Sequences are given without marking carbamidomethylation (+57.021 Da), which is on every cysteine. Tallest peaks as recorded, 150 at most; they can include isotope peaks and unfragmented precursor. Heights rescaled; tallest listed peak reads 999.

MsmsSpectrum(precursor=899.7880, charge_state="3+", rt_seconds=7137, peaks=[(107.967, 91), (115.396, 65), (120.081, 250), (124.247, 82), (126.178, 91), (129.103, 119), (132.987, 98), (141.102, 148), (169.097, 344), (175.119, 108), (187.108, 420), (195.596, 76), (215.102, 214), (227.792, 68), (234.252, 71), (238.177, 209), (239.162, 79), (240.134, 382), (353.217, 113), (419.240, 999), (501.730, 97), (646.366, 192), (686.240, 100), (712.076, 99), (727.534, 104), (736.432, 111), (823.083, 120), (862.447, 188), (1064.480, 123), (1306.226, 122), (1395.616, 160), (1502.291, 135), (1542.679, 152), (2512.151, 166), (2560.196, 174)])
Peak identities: 175.119 is y1 | 419.240 is y3 | 646.366 is y5 | 862.447 is y7 | 1064.480 is y9 | 1395.616 is y12 | 1542.679 is y13 | 215.102 is b2 | 187.108 is a2 | 141.102 is internal PA-CO | 169.097 is internal PA | 240.134 is internal PAA | 353.217 is internal PAAL | 120.081 is F immonium
Sequences that fit:
  DVPAALFSKLLFTDDSDSENLPFR (0.90)
Modified residues: none; Error: +3.3 ppm; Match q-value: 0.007; Protein match: Peptide YY (Pyy, Q9EPS2); Order not shown by the fragments: D1-V2, P3-L11, T13-D15, S16-D17, S18-E19, N20-L21, P22-F23

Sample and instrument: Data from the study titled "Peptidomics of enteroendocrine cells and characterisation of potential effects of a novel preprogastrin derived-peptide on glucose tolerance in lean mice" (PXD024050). Sample from Mus musculus. The peptides result from digestion with trypsin. The peptides were measured on Q Exactive.